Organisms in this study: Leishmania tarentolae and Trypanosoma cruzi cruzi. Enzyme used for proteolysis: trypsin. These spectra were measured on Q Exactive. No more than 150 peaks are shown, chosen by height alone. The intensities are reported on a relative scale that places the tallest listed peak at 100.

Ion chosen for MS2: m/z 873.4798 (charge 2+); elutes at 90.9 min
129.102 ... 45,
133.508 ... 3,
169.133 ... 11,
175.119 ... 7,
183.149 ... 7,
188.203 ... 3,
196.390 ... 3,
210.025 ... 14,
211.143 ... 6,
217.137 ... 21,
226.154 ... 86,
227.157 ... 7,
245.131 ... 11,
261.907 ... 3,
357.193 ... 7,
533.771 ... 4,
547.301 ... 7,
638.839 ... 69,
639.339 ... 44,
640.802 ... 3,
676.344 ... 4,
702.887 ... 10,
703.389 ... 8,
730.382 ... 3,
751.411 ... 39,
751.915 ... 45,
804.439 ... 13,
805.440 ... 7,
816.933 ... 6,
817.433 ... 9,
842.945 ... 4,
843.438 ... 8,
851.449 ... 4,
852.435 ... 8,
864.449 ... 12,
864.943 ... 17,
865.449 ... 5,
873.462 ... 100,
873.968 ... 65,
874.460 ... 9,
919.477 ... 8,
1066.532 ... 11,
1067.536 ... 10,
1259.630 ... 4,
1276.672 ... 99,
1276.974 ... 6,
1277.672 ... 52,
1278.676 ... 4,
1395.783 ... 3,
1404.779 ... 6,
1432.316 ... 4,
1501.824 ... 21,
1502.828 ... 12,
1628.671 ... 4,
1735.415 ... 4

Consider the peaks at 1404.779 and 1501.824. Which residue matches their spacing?
The difference is 97.045, which corresponds to proline (P), residue mass 97.053.

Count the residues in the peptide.
It has 14 residues.

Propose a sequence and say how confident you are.
IMPKPIFDKEQLMR
Reliability: confident

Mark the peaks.
175.119 (y1 +R), 547.301 (y4 +QLM), 676.344 (y5 +E), 804.439 (y6 +K), 919.477 (y7 +D), 1066.532 (y8 +F), 533.771 (y8²⁺), 1276.672 (y10 +PI), 638.839 (y10²⁺), 1404.779 (y11 +K), 702.887 (y11²⁺), 1501.824 (y12 +P), 751.411 (y12²⁺), 816.933 (y13²⁺ +M), 245.131 (b2 +IM), 1259.630 (y10-NH3), 217.137 (a2), 183.149 (PI-CO internal), 211.143 (PI internal), 226.154 (PK internal), 357.193 (MPK internal), 730.382 (PIFDKE internal), 227.157 (PK internal isotope), 639.339 (y10²⁺ isotope), 703.389 (y11²⁺ isotope), 751.915 (y12²⁺ isotope), 805.440 (y6 isotope), 817.433 (y13²⁺ isotope), 1067.536 (y8 isotope), 1277.672 (y10 isotope), 1278.676 (y10 2nd isotope), 1502.828 (y12 isotope)

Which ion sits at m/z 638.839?
Assignment for m/z 638.839: y10²⁺, i.e. the last 10 residues (PIFDKEQLMR), charge 2+.